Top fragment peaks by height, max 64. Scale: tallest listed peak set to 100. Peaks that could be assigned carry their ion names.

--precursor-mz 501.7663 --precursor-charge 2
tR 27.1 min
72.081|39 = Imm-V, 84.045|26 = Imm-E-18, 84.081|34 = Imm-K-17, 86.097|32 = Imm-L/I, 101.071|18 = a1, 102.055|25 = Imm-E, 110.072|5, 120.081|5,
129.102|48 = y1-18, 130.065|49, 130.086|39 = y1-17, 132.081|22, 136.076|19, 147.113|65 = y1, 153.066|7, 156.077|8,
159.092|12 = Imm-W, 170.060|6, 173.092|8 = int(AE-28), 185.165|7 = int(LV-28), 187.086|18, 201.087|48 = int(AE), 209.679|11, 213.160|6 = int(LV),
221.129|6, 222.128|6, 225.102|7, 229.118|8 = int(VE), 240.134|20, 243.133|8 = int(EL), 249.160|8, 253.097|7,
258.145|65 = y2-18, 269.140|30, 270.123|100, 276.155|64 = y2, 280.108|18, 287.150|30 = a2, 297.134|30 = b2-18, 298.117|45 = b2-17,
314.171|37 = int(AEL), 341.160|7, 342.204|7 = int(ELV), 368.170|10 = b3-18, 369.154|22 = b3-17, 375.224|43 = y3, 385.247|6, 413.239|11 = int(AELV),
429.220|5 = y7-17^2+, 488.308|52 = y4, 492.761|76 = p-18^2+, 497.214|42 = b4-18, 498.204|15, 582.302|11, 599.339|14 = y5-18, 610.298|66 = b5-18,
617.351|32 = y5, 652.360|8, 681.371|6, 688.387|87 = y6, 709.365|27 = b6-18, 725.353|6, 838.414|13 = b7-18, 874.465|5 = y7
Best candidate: QWAELVEK (confidence 99%)
Formula: C46H71N11O14
Precursor error: -0.1 ppm
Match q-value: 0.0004
Neutral mass: 1001.518 Da

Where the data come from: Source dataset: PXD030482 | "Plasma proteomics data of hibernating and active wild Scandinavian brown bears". Species: Ursus arctos arctos. The sample: material: blood plasma (EDTA); extract: 50K MWCO filter permeate. Peptides were produced with trypsin as the protease. The instrument was Q Exactive HF, and the fragmentation method was HCD.